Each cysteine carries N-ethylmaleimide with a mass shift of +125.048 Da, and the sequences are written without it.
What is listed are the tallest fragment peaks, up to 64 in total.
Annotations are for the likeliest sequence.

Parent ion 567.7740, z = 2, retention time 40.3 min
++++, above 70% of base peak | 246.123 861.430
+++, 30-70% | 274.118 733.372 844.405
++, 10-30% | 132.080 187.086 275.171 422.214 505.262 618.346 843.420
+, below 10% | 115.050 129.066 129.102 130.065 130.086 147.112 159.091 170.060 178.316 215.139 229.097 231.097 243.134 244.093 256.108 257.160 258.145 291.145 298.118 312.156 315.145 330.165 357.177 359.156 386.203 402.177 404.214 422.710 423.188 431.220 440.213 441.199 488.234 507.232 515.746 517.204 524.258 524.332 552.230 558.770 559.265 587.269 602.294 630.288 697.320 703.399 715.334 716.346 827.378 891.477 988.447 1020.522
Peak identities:
129.102	y1-H2O
130.086	y1-NH3
147.112	y1
159.091	immonium W
215.139	int IT
231.097	int TE
244.093	int QD
246.123	a2
256.108	b2-H2O
257.160	y2-H2O
258.145	y2-NH3
274.118	b2
275.171	y2
312.156	int DIT-H2O
315.145	int WQ
330.165	int DIT
357.177	int QDI
359.156	int TEQ
386.203	y3-H2O
402.177	b3
404.214	y3
422.214	y7-H2O^2
422.710	y7-NH3^2
431.220	y7^2
488.234	y4-NH3
505.262	y4
515.746	y8-NH3^2
517.204	b4
524.258	y8^2
558.770	precursor-H2O^2
559.265	precursor-NH3^2
602.294	a5
618.346	y5
630.288	b5
716.346	y6-NH3
733.372	y6
843.420	y7-H2O
844.405	y7-NH3
861.430	y7
Candidate: SWQDITEQK
Conf.: very strong, 99%
Intensity explained: 84%
Residues the ladder does not order: none

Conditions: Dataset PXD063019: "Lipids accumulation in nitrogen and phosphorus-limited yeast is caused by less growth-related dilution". Species in the dataset: Yarrowia lipolytica and Rhodotorula toruloides. Experimental condition: strain: IFO0880; material: cells; method: label-free data-dependent acquisition, Orbitrap Fusion Lumos. Digestion enzyme: trypsin. These are HCD spectra.